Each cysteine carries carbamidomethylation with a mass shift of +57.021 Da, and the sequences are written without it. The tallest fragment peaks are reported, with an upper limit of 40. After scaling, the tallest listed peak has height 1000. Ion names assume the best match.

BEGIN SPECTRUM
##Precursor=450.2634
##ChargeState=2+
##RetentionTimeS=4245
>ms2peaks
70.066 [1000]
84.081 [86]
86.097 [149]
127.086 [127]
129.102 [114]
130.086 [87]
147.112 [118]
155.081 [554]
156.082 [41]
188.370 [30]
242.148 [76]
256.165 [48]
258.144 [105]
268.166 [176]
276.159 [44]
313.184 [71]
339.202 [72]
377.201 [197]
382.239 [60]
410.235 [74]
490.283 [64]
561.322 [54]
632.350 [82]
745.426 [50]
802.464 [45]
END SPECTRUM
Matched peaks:
- y1+ +K, 147.112
- y3+ +TE, 377.201
- y4+ +L, 490.283
- y5+ +A, 561.322
- y6+ +A, 632.350
- y8+ +GL, 802.464
- b2+ +PG, 155.081
- b3+ +L, 268.166
- b4+ +A, 339.202
- b5+ +A, 410.235
- y1-H2O+, 129.102
- y1-NH3+, 130.086
- y2-H2O+, 258.144
- a2+, 127.086
- internal GLA, 242.148
- internal LAA, 256.165
- internal GLAA, 313.184
- imm. P, 70.066
- imm. K-NH3, 84.081
- imm. L/I, 86.097
Peptide: PGLAALTEK
Chance of being right: 99%
Modified residues: none; Formula: C40H70N10O13; Theoretical neutral mass: 898.5124 Da; Precursor mass error: -0.2 ppm; Share of listed intensity explained: 94%; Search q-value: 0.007; Species: Streptococcus pneumoniae; Observed mass: 898.512 Da; Residues whose order the peaks leave open: T7-E8

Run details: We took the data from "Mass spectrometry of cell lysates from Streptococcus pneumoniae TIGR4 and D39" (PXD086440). The study covers Streptococcus pneumoniae TIGR4 and Streptococcus pneumoniae D39. Conditions of this sample: strain: D39; genotype: wild type; material: cell lysate; extract: size-exclusion fractions 4-5, >10 kDa, SDS-PAGE band. For digestion, trypsin was used. MS instrument: Q Exactive HF.